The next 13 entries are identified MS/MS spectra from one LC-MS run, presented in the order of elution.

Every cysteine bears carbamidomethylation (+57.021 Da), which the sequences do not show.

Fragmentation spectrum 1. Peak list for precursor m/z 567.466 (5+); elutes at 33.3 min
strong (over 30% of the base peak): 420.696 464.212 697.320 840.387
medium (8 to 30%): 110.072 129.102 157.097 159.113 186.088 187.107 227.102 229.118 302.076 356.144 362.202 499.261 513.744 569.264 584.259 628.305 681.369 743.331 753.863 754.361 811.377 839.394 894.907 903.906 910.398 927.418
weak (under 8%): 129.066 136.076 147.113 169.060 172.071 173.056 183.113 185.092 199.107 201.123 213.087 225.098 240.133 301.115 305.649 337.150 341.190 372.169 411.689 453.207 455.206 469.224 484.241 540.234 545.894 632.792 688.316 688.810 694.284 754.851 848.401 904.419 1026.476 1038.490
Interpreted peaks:
m/z 147.11: y_1 +K
m/z 362.20: y_4 +SGA
m/z 499.26: y_5 +H
m/z 628.31: y_6 +E
m/z 743.33: y_7 +D
m/z 372.17: y_7++
m/z 840.39: y_8 +P
m/z 420.70: y_8++
m/z 927.42: y_9 +S
m/z 464.21: y_9++
m/z 1026.48: y_10 +V
m/z 513.74: y_10++
m/z 229.12: b_2 +LD
m/z 453.21: b_4 +SH
m/z 540.23: b_5 +S
m/z 910.40: b_8 +QNQ
m/z 1038.49: b_9 +K
m/z 632.79: b_11++ +PE
m/z 697.32: b_12++ +E
m/z 753.86: b_13++ +L
m/z 811.38: b_14++ +N(+0.98)
m/z 903.91: b_16++ +GQ
m/z 129.10: y_1-H2O
m/z 305.65: y_6-H2O++
m/z 411.69: y_8-H2O++
m/z 455.21: y_9-H2O++
m/z 569.26: y_11-NH3++
m/z 688.32: b_12-H2O++
m/z 688.81: b_12-NH3++
m/z 894.91: b_16-H2O++
m/z 201.12: a_2
m/z 129.07: internal-GA
m/z 157.10: internal-SP-CO
m/z 159.11: internal-VS-CO
m/z 173.06: internal-N(+0.98)G
m/z 185.09: internal-SP
m/z 186.09: internal-GQ
m/z 187.11: internal-VS
m/z 199.11: internal-PE-CO
m/z 213.09: internal-PD
m/z 225.10: internal-SH
m/z 227.10: internal-PE
m/z 301.12: internal-N(+0.98)GQ
m/z 356.14: internal-PEE
m/z 484.24: internal-KPEE
m/z 584.26: internal-PEELN(+0.98)
m/z 110.07: imm H
m/z 754.36: b_13++ isotope
Leading candidate: LDSHSQNQKPEELN(+0.98)GQVSPDEHSGAK with an M+1 precursor, 85%; alternatively LDSHSQNQKPEELNGQ(+0.98)VSPDEHSGAK with an M+1 precursor, 5%
Formula: C116H182N36O47
Order not shown by the fragments: L1-D2, S3-H4, Q6-Q8, P10-E11, G15-Q16, S23-A25

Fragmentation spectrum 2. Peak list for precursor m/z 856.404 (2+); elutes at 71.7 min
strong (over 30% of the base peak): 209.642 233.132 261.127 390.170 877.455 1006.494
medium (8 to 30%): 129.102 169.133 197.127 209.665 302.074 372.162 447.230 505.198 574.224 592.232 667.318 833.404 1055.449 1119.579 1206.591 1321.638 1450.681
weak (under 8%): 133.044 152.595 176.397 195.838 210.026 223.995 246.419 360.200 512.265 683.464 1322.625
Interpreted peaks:
m/z 360.20: y_3 +ANR
m/z 447.23: y_4 +S
m/z 667.32: y_6 +GY
m/z 877.46: y_8 +PI
m/z 1006.49: y_9 +E
m/z 1119.58: y_10 +I
m/z 1321.64: y_12 +DS
m/z 1450.68: y_13 +E
m/z 261.13: b_2 +M(+15.99)L
m/z 390.17: b_3 +E
m/z 505.20: b_4 +D
m/z 592.23: b_5 +S
m/z 197.13: b_2-CH4SO
m/z 372.16: b_3-H2O
m/z 574.22: b_5-H2O
m/z 233.13: a_2
Leading candidate: M(+15.99)LEDSIEPIGYSANR with an M+1 precursor, 99%
Formula: C72H115N19O27S
Order not shown by the fragments: M1-L2, P8-I9, G10-Y11, A13-R15

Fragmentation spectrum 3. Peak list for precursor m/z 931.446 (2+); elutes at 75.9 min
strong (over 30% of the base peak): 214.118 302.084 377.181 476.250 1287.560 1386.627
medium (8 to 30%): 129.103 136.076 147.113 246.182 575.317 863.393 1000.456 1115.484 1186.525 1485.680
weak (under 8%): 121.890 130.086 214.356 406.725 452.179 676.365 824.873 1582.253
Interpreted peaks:
m/z 147.11: y_1 +K
m/z 246.18: y_2 +V
m/z 863.39: y_8
m/z 1000.46: y_9 +H
m/z 1115.48: y_10 +D
m/z 1186.53: y_11 +A
m/z 1287.56: y_12 +T
m/z 1386.63: y_13 +V
m/z 824.87: y_15++ +YV
m/z 214.12: b_2 +(+43.01)-GI
m/z 377.18: b_3 +Y
m/z 476.25: b_4 +V
m/z 575.32: b_5 +V
m/z 676.37: b_6 +T
m/z 1485.68: b_14
m/z 129.10: y_1-H2O
m/z 130.09: y_1-NH3
m/z 136.08: imm Y
Leading candidate: (+43.01)-GIYVVTADHGNAEDMVK, 90%
Formula: C79H124N22O28S
Order not shown by the fragments: G1-I2, G10-D14

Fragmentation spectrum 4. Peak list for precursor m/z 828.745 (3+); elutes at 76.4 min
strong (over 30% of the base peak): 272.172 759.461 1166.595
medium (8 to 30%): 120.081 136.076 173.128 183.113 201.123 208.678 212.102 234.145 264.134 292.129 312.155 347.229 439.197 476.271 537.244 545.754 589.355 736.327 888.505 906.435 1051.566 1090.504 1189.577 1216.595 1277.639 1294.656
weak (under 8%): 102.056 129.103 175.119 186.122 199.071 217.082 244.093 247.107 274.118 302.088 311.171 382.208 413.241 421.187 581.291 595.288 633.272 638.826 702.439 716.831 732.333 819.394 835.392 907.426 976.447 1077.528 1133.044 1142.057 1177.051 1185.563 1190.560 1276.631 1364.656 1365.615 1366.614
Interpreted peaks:
m/z 234.15: y_2 +SK
m/z 347.23: y_3 +L
m/z 476.27: y_4 +E
m/z 589.36: y_5 +I
m/z 702.44: y_6 +I
m/z 759.46: y_7 +G
m/z 888.51: y_8 +E
m/z 1051.57: y_9 +Y
m/z 1166.60: y_10 +D
m/z 1294.66: y_11 +Q
m/z 1077.53: y_19++
m/z 1142.06: y_20++ +E
m/z 1185.56: y_21++ +S
m/z 201.12: b_2 +LS
m/z 633.27: b_6
m/z 1090.50: b_10
m/z 545.75: b_10++
m/z 1189.58: b_11 +V
m/z 595.29: b_11++
m/z 716.83: b_13++ +QD
m/z 129.10: y_1-H2O
m/z 1276.63: y_11-H2O
m/z 638.83: y_11-H2O++
m/z 1133.04: y_20-H2O++
m/z 1177.05: y_21-NH3++
m/z 183.11: b_2-H2O
m/z 312.16: b_3-H2O
m/z 537.24: b_10-NH3++
m/z 173.13: a_2
m/z 199.07: internal-SE-H2O
m/z 217.08: internal-SE
m/z 244.09: internal-QD
m/z 413.24: internal-EGII
m/z 102.06: imm E
m/z 136.08: imm Y
m/z 1277.64: y_11-H2O isotope
Leading candidate: LSESTDKSQNVQDYEGIIELSK with an M+1 precursor, 99%
Formula: C105H171N27O42
Order not shown by the fragments: S4-D6, K7-N10, S21-K22

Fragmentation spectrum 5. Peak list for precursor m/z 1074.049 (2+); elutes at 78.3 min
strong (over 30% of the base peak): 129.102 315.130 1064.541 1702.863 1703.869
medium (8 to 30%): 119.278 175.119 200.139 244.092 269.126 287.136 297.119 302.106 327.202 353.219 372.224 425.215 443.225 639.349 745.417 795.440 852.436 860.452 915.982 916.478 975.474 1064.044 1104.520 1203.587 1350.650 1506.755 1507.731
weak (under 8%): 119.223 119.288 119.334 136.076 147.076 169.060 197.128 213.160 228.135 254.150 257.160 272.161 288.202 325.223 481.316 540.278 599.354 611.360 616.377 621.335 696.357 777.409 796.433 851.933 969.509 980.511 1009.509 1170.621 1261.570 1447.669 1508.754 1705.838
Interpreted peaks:
m/z 175.12: y_1 +R
m/z 288.20: y_2 +L
m/z 616.38: y_5 +NTI
m/z 745.42: y_6 +E
m/z 860.45: y_7 +D
m/z 975.47: y_8 +D
m/z 1104.52: y_9 +E
m/z 1203.59: y_10 +V
m/z 1350.65: y_11 +F
m/z 1506.76: y_13 +GV
m/z 1702.86: y_15 +PV
m/z 851.93: y_15++
m/z 915.98: y_16++ +K
m/z 244.09: b_3 +EGG
m/z 315.13: b_4 +A
m/z 443.23: b_5 +K
m/z 540.28: b_6 +P
m/z 639.35: b_7 +V
m/z 696.36: b_8 +G
m/z 795.44: b_9 +V
m/z 1170.62: b_12 +FVE
m/z 599.35: y_5-NH3
m/z 169.06: b_2-H2O
m/z 297.12: b_4-H2O
m/z 425.22: b_5-H2O
m/z 621.34: b_7-H2O
m/z 287.14: a_4
m/z 1064.04: prec-H2O++
m/z 1064.54: prec-NH3++
m/z 197.13: internal-PV
m/z 200.14: internal-AK
m/z 254.15: internal-PVG
m/z 257.16: internal-GAK
m/z 325.22: internal-KPV
m/z 353.22: internal-PVGV
m/z 852.44: y_15++ isotope
m/z 916.48: y_16++ isotope
m/z 1703.87: y_15 isotope
Leading candidate: EGGAKPVGVFVEDDENTILR with an M+2 precursor, 99%
Formula: C93H149N25O33
Order not shown by the fragments: E1-G3, N16-I18

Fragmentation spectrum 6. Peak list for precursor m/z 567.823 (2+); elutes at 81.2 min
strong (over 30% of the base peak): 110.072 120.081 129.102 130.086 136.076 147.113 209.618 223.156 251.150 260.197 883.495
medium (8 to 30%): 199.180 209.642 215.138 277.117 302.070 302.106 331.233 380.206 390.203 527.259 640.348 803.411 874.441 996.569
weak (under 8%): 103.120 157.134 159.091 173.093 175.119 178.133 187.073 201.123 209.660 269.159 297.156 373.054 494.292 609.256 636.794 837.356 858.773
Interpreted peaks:
m/z 147.11: y_1 +K
m/z 260.20: y_2 +L
m/z 331.23: y_3 +A
m/z 494.29: y_4 +Y
m/z 883.50: y_7 +FEL
m/z 996.57: y_8 +L
m/z 251.15: b_2 +HL
m/z 527.26: b_4 +FE
m/z 640.35: b_5 +L
m/z 803.41: b_6 +Y
m/z 874.44: b_7 +A
m/z 129.10: y_1-H2O
m/z 130.09: y_1-NH3
m/z 380.21: b_3-H2O
m/z 223.16: a_2
m/z 277.12: internal-FE
m/z 390.20: internal-LFE
m/z 110.07: imm H
m/z 120.08: imm F
m/z 136.08: imm Y
Leading candidate: HLFELYALK with an M+1 precursor, 99%
Formula: C56H84N12O13
Order not shown by the fragments: F3-E4

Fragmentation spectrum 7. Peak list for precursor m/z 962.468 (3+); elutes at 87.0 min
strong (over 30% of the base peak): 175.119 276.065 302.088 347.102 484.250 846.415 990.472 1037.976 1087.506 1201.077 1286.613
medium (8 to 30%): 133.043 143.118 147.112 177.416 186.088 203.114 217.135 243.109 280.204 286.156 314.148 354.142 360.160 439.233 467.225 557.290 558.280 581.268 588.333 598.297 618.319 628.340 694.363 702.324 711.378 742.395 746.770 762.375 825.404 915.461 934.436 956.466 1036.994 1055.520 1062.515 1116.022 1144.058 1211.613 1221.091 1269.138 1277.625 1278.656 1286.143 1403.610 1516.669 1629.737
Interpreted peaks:
m/z 175.12: y_1 +R
m/z 628.34: y_5
m/z 742.40: y_6 +N
m/z 1403.61: y_11
m/z 1516.67: y_12 +I
m/z 1629.74: y_13 +I
m/z 915.46: y_15++ +TV
m/z 1036.99: y_18++ +GAD
m/z 1087.51: y_19++ +T
m/z 1144.06: y_20++ +L
m/z 1201.08: y_21++ +N
m/z 1286.14: y_23++ +GL
m/z 186.09: b_3 +AGG
m/z 314.15: b_4 +Q
m/z 484.25: b_6 +GL
m/z 598.30: b_7 +N
m/z 711.38: b_8 +L
m/z 1055.52: b_12
m/z 1277.63: y_23-NH3++
m/z 354.14: b_5-NH3
m/z 467.23: b_6-NH3
m/z 581.27: b_7-NH3
m/z 694.36: b_8-NH3
m/z 956.47: prec-NH3+++
m/z 243.11: internal-GGQ
Leading candidate: AGGQGLNLTGADTVIIHDM(+15.99)DFNPQIDR with an M+1 precursor, 99%
Formula: C122H194N36O43S
Order not shown by the fragments: A1-G3, G5-L6, G10-D12, T13-V14, H17-F21, P23-D26

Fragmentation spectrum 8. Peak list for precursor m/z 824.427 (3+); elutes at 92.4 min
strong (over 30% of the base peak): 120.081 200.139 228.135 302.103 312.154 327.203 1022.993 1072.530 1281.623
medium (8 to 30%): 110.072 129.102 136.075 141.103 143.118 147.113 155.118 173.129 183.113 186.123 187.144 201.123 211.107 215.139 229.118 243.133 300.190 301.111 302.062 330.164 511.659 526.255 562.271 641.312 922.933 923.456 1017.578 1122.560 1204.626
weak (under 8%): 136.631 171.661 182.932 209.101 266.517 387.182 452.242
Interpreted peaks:
m/z 147.11: y_1 +K
m/z 526.26: y_4 +ESY
m/z 1281.62: y_11
m/z 641.31: y_11++
m/z 922.93: y_16++
m/z 1022.99: y_18++ +TV
m/z 1072.53: y_19++ +V
m/z 228.14: b_2 +NL
m/z 327.20: b_3 +V
m/z 129.10: y_1-H2O
m/z 211.11: b_2-NH3
m/z 200.14: a_2
m/z 173.13: internal-VT-CO
m/z 183.11: internal-VT-H2O
m/z 201.12: internal-VT
m/z 300.19: internal-VVT
m/z 110.07: imm H
m/z 120.08: imm F
m/z 136.08: imm Y
Leading candidate: NLVVTVTDFSLPLHHGVDESYK with an M+1 precursor, 90%
Formula: C112H172N28O35
Order not shown by the fragments: N1-L2, T5-V6, T7-L11, P12-D18, E19-Y21

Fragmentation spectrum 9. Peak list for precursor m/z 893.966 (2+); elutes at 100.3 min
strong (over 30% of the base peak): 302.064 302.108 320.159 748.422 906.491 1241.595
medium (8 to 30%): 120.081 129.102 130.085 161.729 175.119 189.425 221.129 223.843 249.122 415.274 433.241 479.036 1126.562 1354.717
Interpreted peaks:
m/z 748.42: y_6
m/z 906.49: y_8 +SA
m/z 1126.56: y_10 +GY
m/z 1241.60: y_11 +N(+0.98)
m/z 249.12: b_2 +TF
m/z 320.16: b_3 +A
m/z 433.24: b_4 +L
m/z 129.10: y_1-H2O
m/z 130.09: y_1-NH3
m/z 221.13: a_2
m/z 120.08: imm F
Leading candidate: TFALIN(+0.98)GYSAPLEVYK, 90%
Formula: C85H127N17O25
Order not shown by the fragments: T1-F2, G7-Y8, S9-A10, P11-K16

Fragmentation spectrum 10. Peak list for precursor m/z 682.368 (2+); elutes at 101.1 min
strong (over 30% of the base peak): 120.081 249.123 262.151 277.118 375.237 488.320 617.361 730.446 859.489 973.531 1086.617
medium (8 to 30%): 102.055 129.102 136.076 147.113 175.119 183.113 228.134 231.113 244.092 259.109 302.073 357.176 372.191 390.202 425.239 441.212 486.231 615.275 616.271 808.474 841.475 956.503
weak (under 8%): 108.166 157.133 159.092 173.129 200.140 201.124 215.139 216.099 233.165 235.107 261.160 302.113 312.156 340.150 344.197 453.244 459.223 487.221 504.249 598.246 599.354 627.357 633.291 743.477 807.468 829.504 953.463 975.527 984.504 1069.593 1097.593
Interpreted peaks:
m/z 175.12: y_1 +R
m/z 262.15: y_2 +S
m/z 375.24: y_3 +L
m/z 488.32: y_4 +L
m/z 617.36: y_5 +E
m/z 730.45: y_6 +I
m/z 859.49: y_7 +E
m/z 973.53: y_8 +N
m/z 1086.62: y_9 +L
m/z 277.12: b_2 +EF
m/z 390.20: b_3 +L
m/z 504.25: b_4 +N
m/z 633.29: b_5 +E
m/z 599.35: y_5-H2O
m/z 841.48: y_7-H2O
m/z 956.50: y_8-NH3
m/z 1069.59: y_9-NH3
m/z 259.11: b_2-H2O
m/z 372.19: b_3-H2O
m/z 486.23: b_4-H2O
m/z 487.22: b_4-NH3
m/z 615.28: b_5-H2O
m/z 102.06: a_1
m/z 249.12: a_2
m/z 173.13: internal-LS-CO
m/z 183.11: internal-LS-H2O
m/z 200.14: internal-LN-CO
m/z 201.12: internal-LS
m/z 216.10: internal-NE-CO
m/z 228.13: internal-LN
m/z 233.17: internal-FL-CO
m/z 244.09: internal-NE
m/z 261.16: internal-FL
m/z 357.18: internal-LNE
m/z 120.08: imm F
Leading candidate: EFLNEIELLSR with an M+1 precursor, 99%
Formula: C61H99N15O20
Order not shown by the fragments: E1-F2

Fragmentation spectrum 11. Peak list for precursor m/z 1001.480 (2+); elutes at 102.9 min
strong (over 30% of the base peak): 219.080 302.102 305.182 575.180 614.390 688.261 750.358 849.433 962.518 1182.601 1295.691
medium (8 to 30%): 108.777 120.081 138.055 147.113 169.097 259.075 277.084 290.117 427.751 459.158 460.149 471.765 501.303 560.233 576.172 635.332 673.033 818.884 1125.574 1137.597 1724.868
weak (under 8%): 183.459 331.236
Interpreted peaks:
m/z 147.11: y_1 +K
m/z 635.33: y_6
m/z 750.36: y_7 +D
m/z 849.43: y_8 +V
m/z 962.52: y_9 +I
m/z 1125.57: y_10 +Y
m/z 1182.60: y_11 +G
m/z 1295.69: y_12 +L
m/z 1724.87: y_16
m/z 277.08: b_2 +EM(+15.99)
m/z 259.08: b_2-H2O
m/z 460.15: b_4-H2O
m/z 575.18: b_5-H2O
m/z 688.26: b_6-H2O
Leading candidate: EM(+15.99)SNDLLGYIVDNSSSLK with an M+1 precursor, 99%
Formula: C84H137N21O33S
Order not shown by the fragments: E1-M2, S3-L6, N13-L17

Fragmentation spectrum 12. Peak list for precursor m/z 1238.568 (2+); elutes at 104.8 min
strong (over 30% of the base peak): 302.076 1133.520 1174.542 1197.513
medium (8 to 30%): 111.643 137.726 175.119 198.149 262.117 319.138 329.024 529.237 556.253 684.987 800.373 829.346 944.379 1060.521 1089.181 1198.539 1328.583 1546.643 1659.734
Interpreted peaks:
m/z 175.12: y_1 +R
m/z 556.25: y_4 +YAM(+15.99)
m/z 829.35: y_7 +GTD
m/z 944.38: y_8 +N(+0.98)
m/z 1197.51: y_11 +PGV
m/z 1328.58: y_12 +M
m/z 1546.64: y_14 +FA
m/z 1659.73: y_15 +I
m/z 262.12: b_2 +NF
m/z 319.14: b_3 +G
m/z 1133.52: y_11-CH4SO
m/z 529.24: b_6-NH3
m/z 1060.52: b_11-NH3
Leading candidate: NFGVGADGVIFAMPGVN(+0.98)GTDYAM(+15.99)R, 90%
Formula: C108H162N28O35S2
Order not shown by the fragments: N1-F2, V4-V9, F11-A12, P14-V16, G18-D20, Y21-M23

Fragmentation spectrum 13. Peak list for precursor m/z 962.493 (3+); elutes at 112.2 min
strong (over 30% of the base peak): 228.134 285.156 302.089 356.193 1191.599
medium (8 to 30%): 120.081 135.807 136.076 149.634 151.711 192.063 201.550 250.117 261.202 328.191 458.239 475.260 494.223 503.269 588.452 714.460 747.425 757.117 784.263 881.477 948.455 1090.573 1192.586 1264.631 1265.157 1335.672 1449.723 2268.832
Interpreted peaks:
m/z 714.46: y_6
m/z 1449.72: y_12
m/z 881.48: y_15++ +LQA
m/z 1191.60: y_20++
m/z 1265.16: y_21++ +F
m/z 285.16: b_3 +LGN
m/z 356.19: b_4 +A
m/z 503.27: b_5 +F
m/z 120.08: imm F
m/z 136.08: imm Y
Leading candidate: LGNAFSYEQLLQATEEFNDANLIKR with an M+1 precursor, 90%
Formula: C128H198N34O42
Order not shown by the fragments: L1-N3, S6-L10, L11-A13, T14-D19, A20-R25

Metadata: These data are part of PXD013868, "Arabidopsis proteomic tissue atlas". Organism(s): Arabidopsis thaliana. Sample details: strain: Columbia-0; genotype: wild type. Proteins were proteolysed with trypsin. Fragmentation by HCD; spectra measured on Q Exactive HF.